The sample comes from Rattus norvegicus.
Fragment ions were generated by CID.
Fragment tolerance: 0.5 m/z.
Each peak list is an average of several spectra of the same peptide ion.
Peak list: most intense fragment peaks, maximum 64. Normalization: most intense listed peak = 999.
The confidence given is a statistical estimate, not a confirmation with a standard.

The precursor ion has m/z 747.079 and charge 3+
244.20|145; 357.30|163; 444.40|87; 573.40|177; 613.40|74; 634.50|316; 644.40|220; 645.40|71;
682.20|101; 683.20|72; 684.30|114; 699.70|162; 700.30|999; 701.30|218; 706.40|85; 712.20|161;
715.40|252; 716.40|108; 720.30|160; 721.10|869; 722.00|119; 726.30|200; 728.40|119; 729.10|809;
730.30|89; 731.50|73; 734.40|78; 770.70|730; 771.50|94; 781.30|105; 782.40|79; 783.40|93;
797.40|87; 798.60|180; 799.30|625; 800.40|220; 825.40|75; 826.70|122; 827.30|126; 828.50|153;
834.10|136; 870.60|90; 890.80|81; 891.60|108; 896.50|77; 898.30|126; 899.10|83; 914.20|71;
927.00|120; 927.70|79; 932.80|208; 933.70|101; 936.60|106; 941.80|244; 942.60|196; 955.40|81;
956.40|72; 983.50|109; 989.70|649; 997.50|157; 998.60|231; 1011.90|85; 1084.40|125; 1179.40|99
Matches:
#1 SELEQIVPSPAFILAAESLPK (0.99)
Modified residues: none; Chemical formula: C103H167N23O32; Theoretical neutral mass: 2238.2148 Da
Interpreted peaks:
| m/z | ion |
|---|---|
| 244.20 | y2 |
| 357.30 | y3 |
| 444.40 | y4 |
| 573.40 | y5 |
| 644.40 | y6 |
| 645.40 | y6 M+1 |
| 700.30 | b6 |
| 701.30 | b6 M+1 |
| 706.40 | b13²⁺ |
| 715.40 | y7 |
| 716.40 | y7 M+1 |
| 721.10 | y14²⁺ |
| 770.70 | y15²⁺ |
| 798.60 | b15²⁺ |
| 799.30 | b7 |
| 800.40 | b7 M+1 |
| 827.30 | y16²⁺ |
| 828.50 | y8 |
| 834.10 | b16²⁺ |
| 896.50 | b8 |
| 983.50 | b9 |
| 989.70 | b19-H2O²⁺ |
| 998.60 | b19²⁺ |